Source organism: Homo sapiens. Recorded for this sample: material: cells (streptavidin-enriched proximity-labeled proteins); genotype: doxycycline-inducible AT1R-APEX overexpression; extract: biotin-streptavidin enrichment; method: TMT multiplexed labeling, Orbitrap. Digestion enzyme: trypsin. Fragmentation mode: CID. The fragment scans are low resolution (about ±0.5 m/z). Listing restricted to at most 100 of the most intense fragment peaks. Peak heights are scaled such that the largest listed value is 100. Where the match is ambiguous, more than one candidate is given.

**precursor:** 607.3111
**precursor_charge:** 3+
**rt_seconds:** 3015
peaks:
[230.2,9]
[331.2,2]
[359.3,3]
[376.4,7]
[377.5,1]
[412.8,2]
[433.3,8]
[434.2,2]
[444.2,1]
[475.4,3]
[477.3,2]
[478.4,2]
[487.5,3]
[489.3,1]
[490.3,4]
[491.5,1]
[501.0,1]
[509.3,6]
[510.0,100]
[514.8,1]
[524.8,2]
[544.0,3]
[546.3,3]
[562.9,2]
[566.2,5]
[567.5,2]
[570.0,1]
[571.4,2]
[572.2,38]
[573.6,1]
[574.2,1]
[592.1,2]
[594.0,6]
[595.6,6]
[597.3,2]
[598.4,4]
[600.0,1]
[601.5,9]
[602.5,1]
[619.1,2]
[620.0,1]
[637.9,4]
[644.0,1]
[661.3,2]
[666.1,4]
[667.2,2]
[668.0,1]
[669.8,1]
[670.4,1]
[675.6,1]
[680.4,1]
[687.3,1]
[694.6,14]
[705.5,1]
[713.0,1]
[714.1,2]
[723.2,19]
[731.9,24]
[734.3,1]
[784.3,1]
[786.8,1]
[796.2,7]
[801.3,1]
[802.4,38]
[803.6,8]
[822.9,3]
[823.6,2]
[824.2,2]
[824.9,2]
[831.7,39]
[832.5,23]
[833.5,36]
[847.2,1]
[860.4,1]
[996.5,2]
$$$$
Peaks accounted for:
376.4 y1
490.3 y2
433.3 y5 2+
487.5 b2
412.8 b5 2+
544.0 b7 2+
666.1 b9 2+
572.2 a3
723.2 b10 2+ or y10-NH3 2+
601.5 precursor-H2O 3+
377.5 y1 isotope
Candidate: [TMT6plex]-EQLSDMMMINK[TMT6plex] + a sodium ion in place of a proton (+21.982 Da) (site open)
Certainty: 0.40
Neutral mass: 1818.911 Da